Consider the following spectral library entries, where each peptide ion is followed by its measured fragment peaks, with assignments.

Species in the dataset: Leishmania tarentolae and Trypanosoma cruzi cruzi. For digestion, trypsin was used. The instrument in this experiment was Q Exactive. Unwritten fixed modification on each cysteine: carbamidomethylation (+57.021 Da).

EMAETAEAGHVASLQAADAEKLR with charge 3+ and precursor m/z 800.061
167.081 36
173.092 14 int. TA
175.119 20 y1
185.092 61
201.087 50 int. AE
203.086 8 int. MA
210.026 6
213.087 10
215.085 7
233.095 100 a2
237.136 6 int. HV
243.080 22 b2-18
258.109 6 int. EAG
261.090 60 b2
284.124 13 int. AET-18
286.122 20
288.203 8 y2
294.155 6 int. GHV
302.135 21 int. AET
314.117 38 b3-18
332.127 27 b3
355.163 6
365.193 10 int. AGHV
395.165 8
415.164 9
416.299 17 y3
433.173 7 a4
443.160 15 b4-18
461.171 12 b4
494.236 7
526.196 15
544.207 15 b5-18
545.341 11 y4
565.275 13
567.250 7
597.232 9
615.247 8 b6-18
616.377 44 y5
666.320 10
731.406 35 y6
737.356 7
764.406 6
802.443 49 y7
818.949 6 y16^2
866.404 12
873.481 66 y8
883.465 7 y17^2
918.978 8 y18^2
919.481 10 y18^2 13C
937.449 7
969.502 14 y19^2
984.519 9 y9-17
1001.543 37 y9
1009.407 7 b10-18
1034.030 10 y20^2
1066.537 6
1069.551 13 y21^2
1114.626 12 y10
1179.527 7
1201.653 30 y11
1248.532 7
1266.554 6 b13-18
1272.691 59 y12
1371.769 21 y13
How sure: very strong, 99%

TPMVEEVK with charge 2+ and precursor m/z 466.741
64.790 4
68.077 24
70.066 64 P immonium
72.081 9 V immonium
74.061 20 a1
83.738 4
84.045 10 E-18 immonium
84.081 13 K-17 immonium
86.097 52
97.076 100
104.053 15 M immonium
108.829 4
129.102 22 y1-18
130.086 15 y1-17
136.087 12
147.112 25 y1
153.102 15
157.133 10
171.113 26 a2
173.386 4
182.075 44
199.107 18 b2
201.088 6
201.105 16 int. PM-28
203.121 6
207.082 15
207.501 4
210.025 12
229.101 11 int. PM
234.144 16
246.182 25 y2
330.146 5 b3
339.199 6
358.159 12 int. VEE
361.024 6
362.023 7
363.022 8
375.224 7 y3
416.217 71 y7^2
441.716 5
457.232 5 int. VEEV
489.208 7
504.264 13 y4
534.889 5
553.338 5
565.264 13
586.250 6 int. PMVEE
603.334 30 y5
734.372 32 y6
831.414 7
How sure: very strong, 99%

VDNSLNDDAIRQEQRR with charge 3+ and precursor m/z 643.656
146.757 7
169.096 17
175.119 67 y1
187.107 34 a2
210.025 15
215.102 50 b2
230.142 14 y3^2
311.135 7 b3-18
398.168 9 b4-18
416.177 16 b4
430.193 9 int. DNSL
520.290 19 y8-17^2
528.599 9
528.804 56 y8^2
534.276 34 y13^3
560.608 8
560.936 12
566.615 36
572.291 87 y14^3
577.309 11 y9-18^2
577.808 25 y9-17^2
586.318 100 y9^2
604.959 19
610.634 38 y15^3
626.318 12
635.319 19 y10-17^2
637.648 17 p-18^3
637.975 42 p-17^3
670.840 9
683.823 11
691.850 17 y11-18^2
692.337 32 y11-17^2
700.852 92 y11^2
748.383 13 y12-18^2
748.882 37 y12-17^2
757.395 63 y12^2
762.386 10
770.886 18
779.878 15
791.896 14
792.397 31 y13-17^2
800.906 54 y13^2
827.919 15
828.403 13
837.406 19
839.935 9
848.925 15 y14-18^2
849.419 36 y14-17^2
857.932 98 y14^2
897.931 14
898.421 12
906.440 33 y15-18^2
906.930 75 y15-17^2
915.445 70 y15^2
1353.694 10
1599.398 10
1655.835 10
How sure: very strong, 99%

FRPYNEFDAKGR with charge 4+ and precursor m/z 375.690
109.076 3
112.087 4 R-17 immonium
115.087 8
120.081 100 F immonium
129.102 40
129.111 5
136.076 30 Y immonium
143.118 10
147.113 7
159.092 5
171.113 3
175.119 23 y1
180.622 10 y3^2
184.070 3
185.129 3
188.795 4
191.118 9
199.072 4
199.181 9
210.026 21
216.140 28 y4^2
219.112 4
231.113 6
232.141 33 y2
233.128 8
245.130 4
249.122 5
254.161 5 int. RP
268.653 31
273.654 10 y5^2
276.501 4
282.156 4
287.149 39 b2-17
288.007 4
289.006 8
289.162 7
304.176 16 b2
308.184 5
346.139 4
347.187 9 y6^2
357.070 6
359.068 11
360.236 14 y3
381.214 8
389.230 7
402.704 8 y7-18^2
411.708 4 y7^2
431.273 26 y4
445.883 6
449.779 6
460.216 5 y8-17^2
531.286 12
532.296 6
536.296 9 a4
546.297 28 y5
564.291 16 b4
581.314 6
602.325 10
615.360 9
693.365 12 y6
714.422 6
How sure: very strong, 99%